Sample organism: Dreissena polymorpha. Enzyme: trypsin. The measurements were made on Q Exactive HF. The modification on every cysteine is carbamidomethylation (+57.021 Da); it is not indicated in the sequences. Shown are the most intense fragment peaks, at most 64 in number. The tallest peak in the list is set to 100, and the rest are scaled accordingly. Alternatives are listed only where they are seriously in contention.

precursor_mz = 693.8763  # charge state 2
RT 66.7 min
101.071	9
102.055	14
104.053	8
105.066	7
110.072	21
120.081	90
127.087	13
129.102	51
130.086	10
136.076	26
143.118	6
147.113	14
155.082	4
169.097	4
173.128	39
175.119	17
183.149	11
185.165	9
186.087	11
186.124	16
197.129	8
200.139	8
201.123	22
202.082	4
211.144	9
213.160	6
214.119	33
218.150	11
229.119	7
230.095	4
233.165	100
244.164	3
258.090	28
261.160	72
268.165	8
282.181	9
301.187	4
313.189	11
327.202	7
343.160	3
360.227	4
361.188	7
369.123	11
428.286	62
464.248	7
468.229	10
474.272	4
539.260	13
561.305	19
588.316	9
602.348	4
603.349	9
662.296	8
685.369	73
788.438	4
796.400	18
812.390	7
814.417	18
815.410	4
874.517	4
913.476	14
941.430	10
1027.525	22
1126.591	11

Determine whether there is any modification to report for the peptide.
No modifications to list.

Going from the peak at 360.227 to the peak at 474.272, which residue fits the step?
The spacing of 114.045 matches asparagine (N), whose residue mass is 114.043.

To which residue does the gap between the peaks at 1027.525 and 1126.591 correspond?
Delta = 99.066; match: valine (V) (residue mass 99.068).

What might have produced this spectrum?
FLVNVEPCPLAK (0.99)

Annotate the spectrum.
102.055 Imm-E; 120.081 Imm-F; 129.102 y1-H2O; 130.086 y1-NH3; 147.113 y1; 183.149 internal PL-CO; 185.165 internal LV-CO; 186.124 internal VN-CO; 200.139 y2-H2O; 201.123 y2-NH3; 211.144 internal PL; 213.160 internal LV; 214.119 internal VN; 218.150 y2; 229.119 internal VE; 230.095 internal PC-CO; 233.165 a2; 258.090 internal PC; 261.160 b2; 282.181 internal PLA; 313.189 internal VNV; 327.202 internal LVN; 343.160 internal NVE; 360.227 b3; 428.286 y4; 468.229 internal PCPL; 474.272 b4; 588.316 y5; 685.369 y6; 796.400 y7-H2O; 814.417 y7; 913.476 y8; 1027.525 y9; 1126.591 y10

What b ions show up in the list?
b2, b3 and b4.

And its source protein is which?
Uncharacterized protein (DPMN_164669, A0A9D4IVU8), residues 167 to 178.